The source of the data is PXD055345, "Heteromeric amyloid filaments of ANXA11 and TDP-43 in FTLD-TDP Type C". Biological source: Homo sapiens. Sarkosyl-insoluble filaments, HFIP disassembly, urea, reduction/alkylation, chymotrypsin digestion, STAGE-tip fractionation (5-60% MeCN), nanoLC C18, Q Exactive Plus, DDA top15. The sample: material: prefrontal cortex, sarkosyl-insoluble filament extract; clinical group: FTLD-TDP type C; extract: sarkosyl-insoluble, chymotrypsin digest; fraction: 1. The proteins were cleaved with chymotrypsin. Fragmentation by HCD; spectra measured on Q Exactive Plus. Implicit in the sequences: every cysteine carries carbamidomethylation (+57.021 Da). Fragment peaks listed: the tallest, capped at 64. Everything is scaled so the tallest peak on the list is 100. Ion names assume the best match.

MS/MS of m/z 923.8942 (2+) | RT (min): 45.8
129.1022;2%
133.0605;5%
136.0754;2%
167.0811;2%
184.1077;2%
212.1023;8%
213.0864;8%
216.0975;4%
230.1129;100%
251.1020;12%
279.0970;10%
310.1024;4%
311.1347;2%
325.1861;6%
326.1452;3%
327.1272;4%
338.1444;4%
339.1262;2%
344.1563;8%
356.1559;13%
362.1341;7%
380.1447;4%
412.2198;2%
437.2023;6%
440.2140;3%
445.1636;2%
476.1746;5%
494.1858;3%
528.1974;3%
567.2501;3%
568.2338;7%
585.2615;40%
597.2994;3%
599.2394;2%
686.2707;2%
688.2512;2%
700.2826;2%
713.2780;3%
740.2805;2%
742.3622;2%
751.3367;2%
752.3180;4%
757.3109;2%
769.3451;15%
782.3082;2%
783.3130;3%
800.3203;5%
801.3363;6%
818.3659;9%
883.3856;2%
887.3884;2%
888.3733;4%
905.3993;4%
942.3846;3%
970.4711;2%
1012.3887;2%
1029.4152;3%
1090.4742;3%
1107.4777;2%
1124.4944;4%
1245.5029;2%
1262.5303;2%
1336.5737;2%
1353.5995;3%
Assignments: 133.0605: y1 +N | 230.1129: y2 +P | 344.1563: y3 +N | 585.2615: y6 +PGS | 700.2826: y7 +D | 757.3109: y8 +G | 942.3846: y10 +GQ | 1029.4152: y11 +S | 1353.5995: y14 +PNL | 279.0970: b2 +DY | 380.1447: b3 +T | 494.1858: b4 +N | 818.3659: b7 +PNL | 905.3993: b8 +S | 1090.4742: b10 +GQ | 1262.5303: b12 +GD | 212.1023: y2-H2O | 213.0864: y2-NH3 | 326.1452: y3-H2O | 327.1272: y3-NH3 | 567.2501: y6-H2O | 568.2338: y6-NH3 | 740.2805: y8-NH3 | 1012.3887: y11-NH3 | 1124.4944: y12-H2O | 1336.5737: y14-NH3 | 362.1341: b3-H2O | 476.1746: b4-H2O | 688.2512: b6-NH3 | 801.3363: b7-NH3 | 887.3884: b8-H2O | 888.3733: b8-NH3 | 1245.5029: b12-NH3 | 251.1020: a2 | 216.0975: internal TN | 325.1861: internal PNL | 356.1559: internal PGSN | 412.2198: internal PNLS | 597.2994: internal PNLSGQ | 136.0754: immonium Y
Suggested sequence: DYTNPNLSGQGDPGSNPN - confident
Mods: none | Monoisotopic mass: 1845.7765 Da | Bond coverage: 11 of 17 | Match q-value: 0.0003 | Protein: Heterogeneous nuclear ribonucleoprotein L (HNRNPL, P14866) | Residues: 284-301 | Stretches of unproven order: D1-Y2, P5-L7, G9-Q10, P13-S15